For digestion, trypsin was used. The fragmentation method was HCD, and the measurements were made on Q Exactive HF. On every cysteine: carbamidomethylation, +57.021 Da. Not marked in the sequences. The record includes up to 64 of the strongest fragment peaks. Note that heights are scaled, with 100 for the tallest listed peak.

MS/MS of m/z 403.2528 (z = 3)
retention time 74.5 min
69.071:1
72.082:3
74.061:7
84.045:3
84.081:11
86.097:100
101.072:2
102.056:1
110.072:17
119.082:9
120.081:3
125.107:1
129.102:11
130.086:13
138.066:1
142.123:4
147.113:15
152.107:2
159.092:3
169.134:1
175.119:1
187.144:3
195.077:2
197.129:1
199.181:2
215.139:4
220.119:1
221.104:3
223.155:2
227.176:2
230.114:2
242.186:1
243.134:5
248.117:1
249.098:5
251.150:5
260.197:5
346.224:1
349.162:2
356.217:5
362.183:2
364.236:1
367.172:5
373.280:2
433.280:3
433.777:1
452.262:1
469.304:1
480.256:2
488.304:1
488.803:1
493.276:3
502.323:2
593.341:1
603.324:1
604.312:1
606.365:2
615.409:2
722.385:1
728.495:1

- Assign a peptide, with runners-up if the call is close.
  #1 LTQHLLELLK (0.99)

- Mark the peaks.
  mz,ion
147.113,y1+
74.061,y1++
260.197,y2+
373.280,y3+
187.144,y3++
502.323,y4+
615.409,y5+
728.495,y6+
433.280,y7++
215.139,b2+
480.256,b4+
593.341,b5+
129.102,y1-H2O+
130.086,y1-NH3+
242.186,y2-H2O+
488.304,y8-H2O++
197.129,b2-H2O+
452.262,a4+
199.181,internal-LL-CO
223.155,internal-HL-CO
227.176,internal-LL
230.114,internal-TQ
243.134,internal-LE
251.150,internal-HL
349.162,internal-TQH-H2O
356.217,internal-LLE
364.236,internal-HLL
367.172,internal-TQH
469.304,internal-LLEL
493.276,internal-HLLE
84.045,immonium E-H2O
84.081,immonium K-NH3
86.097,immonium L/I
101.072,immonium Q
102.056,immonium E
110.072,immonium H
488.803,y8-H2O++ 13C

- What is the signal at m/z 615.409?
  You are looking at y5+ at m/z 615.409, which corresponds to the last 5 residues (LELLK), charge 1+.

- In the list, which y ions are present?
  y1, y2, y3, y4, y5, y6 and y7.

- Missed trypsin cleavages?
  Count: 0.